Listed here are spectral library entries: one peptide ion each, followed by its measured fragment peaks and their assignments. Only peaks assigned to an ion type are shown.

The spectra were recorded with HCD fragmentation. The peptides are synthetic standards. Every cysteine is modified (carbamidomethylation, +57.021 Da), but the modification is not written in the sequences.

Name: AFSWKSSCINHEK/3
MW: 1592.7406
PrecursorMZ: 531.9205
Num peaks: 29
120.08 12 imm. F
129.10 4 y1-H2O+
147.11 2 y1+
191.12 37 a2+
219.11 14 b2+
246.12 1 internal SW-CO
274.12 2 internal SW
276.16 1 y2+
306.14 2 b3+
413.21 1 y3+
459.22 5 y11+++
487.72 1 y8++
508.24 12 y12+++
525.92 21 prec-H2O+++
551.77 9 y9++
636.30 1 y10-NH3++
640.34 2 y5+
644.81 11 y10++
679.32 5 y11-H2O++
679.81 7 y11-NH3++
688.32 100 y11++
724.33 1 b12++
752.85 1 y12-H2O++
753.35 1 y12-H2O++ isotope
761.86 10 y12++
800.37 1 y6+
887.41 1 y7+
974.44 5 y8+
1102.53 1 y9+
ID confidence: firm, 99%